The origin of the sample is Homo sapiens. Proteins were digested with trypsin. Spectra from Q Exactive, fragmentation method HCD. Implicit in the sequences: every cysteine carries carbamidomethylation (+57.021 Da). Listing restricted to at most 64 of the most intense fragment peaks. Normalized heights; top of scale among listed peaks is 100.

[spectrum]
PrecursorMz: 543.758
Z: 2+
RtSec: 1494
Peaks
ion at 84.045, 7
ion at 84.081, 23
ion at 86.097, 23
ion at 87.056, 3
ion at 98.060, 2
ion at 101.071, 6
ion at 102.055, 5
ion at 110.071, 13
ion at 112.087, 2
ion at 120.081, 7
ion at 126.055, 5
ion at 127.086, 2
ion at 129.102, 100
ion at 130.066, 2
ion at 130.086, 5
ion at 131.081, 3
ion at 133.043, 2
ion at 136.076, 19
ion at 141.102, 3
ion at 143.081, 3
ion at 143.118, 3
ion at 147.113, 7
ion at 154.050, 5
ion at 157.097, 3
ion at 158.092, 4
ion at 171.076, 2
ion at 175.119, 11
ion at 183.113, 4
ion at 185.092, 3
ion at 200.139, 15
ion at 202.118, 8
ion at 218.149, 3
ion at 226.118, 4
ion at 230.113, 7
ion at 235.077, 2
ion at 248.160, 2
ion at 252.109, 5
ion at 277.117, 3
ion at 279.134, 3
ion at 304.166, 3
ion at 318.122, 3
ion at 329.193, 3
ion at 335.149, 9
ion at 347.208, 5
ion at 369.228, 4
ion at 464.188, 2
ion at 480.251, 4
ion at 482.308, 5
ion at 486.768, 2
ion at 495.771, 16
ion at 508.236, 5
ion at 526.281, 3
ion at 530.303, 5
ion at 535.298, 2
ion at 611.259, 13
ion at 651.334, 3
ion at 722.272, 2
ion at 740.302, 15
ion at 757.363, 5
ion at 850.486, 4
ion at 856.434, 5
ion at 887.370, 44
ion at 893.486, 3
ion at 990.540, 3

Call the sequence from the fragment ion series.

The 2+ precursor at m/z 543.758 corresponds to a neutral mass of 1085.501 Da.

For the y series, read from the C-terminus and start from water plus a proton (19.018):
y1 175.119: +156.101 = R
y2 335.149: +160.030 = C(+57.02)
y3 464.188: +129.039 = E
y4 611.259: +147.071 = F
y5 740.302: +129.043 = E
y6 887.370: +147.068 = F
From the last y ion to the whole peptide (MH+): 199.14 = a mass that would fit A + K

b series, N-terminal residue first, counted from a proton (1.007):
b2 200.139: +199.132 = a mass that would fit A + K
b3 347.208: +147.069 = F

These singly charged ions give only part of the sequence: [199.132 Da]FEFECR.

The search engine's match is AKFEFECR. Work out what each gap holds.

AK accounts for the 199.132 gap (calc. 199.132).
Whole peptide: calculated 1085.496 Da, measured 1085.501.

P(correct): 99%
Peak identities: 84.045 (imm(E-H2O)), 84.081 (imm(K-NH3)), 102.055 (imm(E)), 112.087 (imm(R-NH3)), 120.081 (imm(F)), 133.043 (imm(C(cam))), 158.092 (y1-NH3+), 175.119 (y1+), 183.113 (b2-NH3+), 200.139 (b2+), 230.113 (b4-NH3++), 318.122 (y2-NH3+), 329.193 (b3-H2O+), 335.149 (y2+), 347.208 (b3+), 464.188 (y3+), 508.236 (y7++), 611.259 (y4+), 740.302 (y5+), 887.370 (y6+)